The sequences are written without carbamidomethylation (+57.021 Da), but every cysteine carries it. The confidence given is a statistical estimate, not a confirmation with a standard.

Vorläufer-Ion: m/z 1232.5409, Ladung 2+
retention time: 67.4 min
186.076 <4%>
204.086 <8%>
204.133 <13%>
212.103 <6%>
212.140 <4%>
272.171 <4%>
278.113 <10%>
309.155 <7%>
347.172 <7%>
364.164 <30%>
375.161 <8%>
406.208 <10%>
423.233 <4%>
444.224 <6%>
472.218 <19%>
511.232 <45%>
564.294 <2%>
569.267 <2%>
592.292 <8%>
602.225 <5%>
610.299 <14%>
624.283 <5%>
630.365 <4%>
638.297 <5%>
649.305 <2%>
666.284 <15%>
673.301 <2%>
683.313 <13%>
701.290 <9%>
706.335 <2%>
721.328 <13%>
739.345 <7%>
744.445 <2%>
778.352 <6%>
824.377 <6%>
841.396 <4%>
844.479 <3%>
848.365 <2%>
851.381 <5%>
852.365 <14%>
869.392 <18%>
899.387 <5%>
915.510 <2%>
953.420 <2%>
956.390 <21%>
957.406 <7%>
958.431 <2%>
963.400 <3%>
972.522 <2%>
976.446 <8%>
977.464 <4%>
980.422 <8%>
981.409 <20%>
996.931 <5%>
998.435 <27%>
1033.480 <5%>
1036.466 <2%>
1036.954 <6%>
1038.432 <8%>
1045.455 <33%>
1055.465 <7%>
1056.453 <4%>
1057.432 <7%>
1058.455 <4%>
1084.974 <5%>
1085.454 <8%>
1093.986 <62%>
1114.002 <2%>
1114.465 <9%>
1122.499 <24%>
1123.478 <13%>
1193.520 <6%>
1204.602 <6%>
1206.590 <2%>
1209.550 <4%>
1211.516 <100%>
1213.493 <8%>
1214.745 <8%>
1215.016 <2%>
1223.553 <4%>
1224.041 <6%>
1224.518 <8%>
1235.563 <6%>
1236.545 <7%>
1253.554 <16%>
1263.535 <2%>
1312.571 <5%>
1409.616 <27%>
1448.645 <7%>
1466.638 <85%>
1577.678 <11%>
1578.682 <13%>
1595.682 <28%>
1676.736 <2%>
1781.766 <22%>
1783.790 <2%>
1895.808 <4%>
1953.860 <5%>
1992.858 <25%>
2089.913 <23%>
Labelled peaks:
- 204.133: y2
- 364.164: y3
- 511.232: y4
- 610.299: y5
- 739.345: y6
- 956.390: y8
- 1057.432: y9
- 1114.465: y10
- 1211.516: y11
- 1312.571: y12
- 1409.616: y13
- 1466.638: y14
- 1595.682: y15
- 1781.766: y16
- 1895.808: y17
- 1992.858: y18
- 996.931: y18 2+
- 2089.913: y19
- 1045.455: y19 2+
- 1093.986: y20 2+
- 1122.499: y21 2+
- 278.113: b3
- 375.161: b4
- 472.218: b5
- 569.267: b6
- 683.313: b7
- 869.392: b8
- 998.435: b9
- 1055.465: b10
- 1253.554: b12
- 1953.860: b19
- 721.328: y6-H2O
- 1193.520: y11-H2O
- 1448.645: y14-H2O
- 1577.678: y15-H2O
- 1036.466: y19-H2O 2+
- 1036.954: y19-NH3 2+
- 1084.974: y20-H2O 2+
- 666.284: b7-NH3
- 851.381: b8-H2O
- 852.365: b8-NH3
- 980.422: b9-H2O
- 981.409: b9-NH3
- 1038.432: b10-NH3
- 1236.545: b12-NH3
- 347.172: a4
- 444.224: a5
- 841.396: a8
- 212.103: int(PN)
- 309.155: int(PPN)
- 406.208: int(PPPN)
- 602.225: int(PGTGCE)
- 1578.682: y15-H2O M+1
Possible sequences:
* YGGPPPNWEGPTPGTGCEVFCGK, 0.98
PTMs: only the fixed ones
Monoisotopic mass: 2463.0624 Da
Share of listed intensity explained: 81%
Measured neutral mass: 2463.067 Da
Order not shown by the fragments: Y1-G2, G16-C17, G22-K23

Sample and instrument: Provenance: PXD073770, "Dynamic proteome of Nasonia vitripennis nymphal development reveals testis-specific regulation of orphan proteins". The sample was obtained from Nasonia vitripennis. For digestion, trypsin was used. Source instrument: Q Exactive HF.